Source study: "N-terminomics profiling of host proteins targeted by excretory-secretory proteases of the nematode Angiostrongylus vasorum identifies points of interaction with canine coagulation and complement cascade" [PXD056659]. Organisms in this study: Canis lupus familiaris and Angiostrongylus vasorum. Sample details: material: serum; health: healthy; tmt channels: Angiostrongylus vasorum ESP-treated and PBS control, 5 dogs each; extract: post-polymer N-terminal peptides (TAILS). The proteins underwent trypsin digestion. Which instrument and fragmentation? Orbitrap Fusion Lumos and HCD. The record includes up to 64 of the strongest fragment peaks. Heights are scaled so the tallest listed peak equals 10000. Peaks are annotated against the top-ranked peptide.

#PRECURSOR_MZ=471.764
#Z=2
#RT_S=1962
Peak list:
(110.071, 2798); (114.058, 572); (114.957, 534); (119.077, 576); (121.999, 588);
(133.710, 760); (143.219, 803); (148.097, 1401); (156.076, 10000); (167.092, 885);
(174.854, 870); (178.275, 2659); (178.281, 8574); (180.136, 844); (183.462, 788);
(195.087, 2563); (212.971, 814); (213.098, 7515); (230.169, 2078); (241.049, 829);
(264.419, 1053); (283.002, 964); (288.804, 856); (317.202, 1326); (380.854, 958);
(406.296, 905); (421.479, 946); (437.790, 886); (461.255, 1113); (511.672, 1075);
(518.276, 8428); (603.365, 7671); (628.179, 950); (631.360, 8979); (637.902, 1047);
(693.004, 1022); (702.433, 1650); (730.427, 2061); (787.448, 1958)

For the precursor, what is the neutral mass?
Take the m/z, subtract 1.00728, multiply what remains by 2, and you get 941.513 Da.

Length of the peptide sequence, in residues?
8 residues in total.

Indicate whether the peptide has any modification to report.
Yes. To report: a TMT 6/10/11-plex tag on the N-terminus.

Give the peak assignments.
156.076 [y1]; 213.098 [y2]; 317.202 [b1]; 461.255 [b3]; 518.276 [b4]; 631.360 [b5]; 730.427 [b6]; 787.448 [b7]; 195.087 [y2-H2O]; 603.365 [a5]; 702.433 [a6]; 110.071 [immonium H]; 230.169 [tag ion]

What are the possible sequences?
[TMT6plex]-SGSGLVGH, probability 99%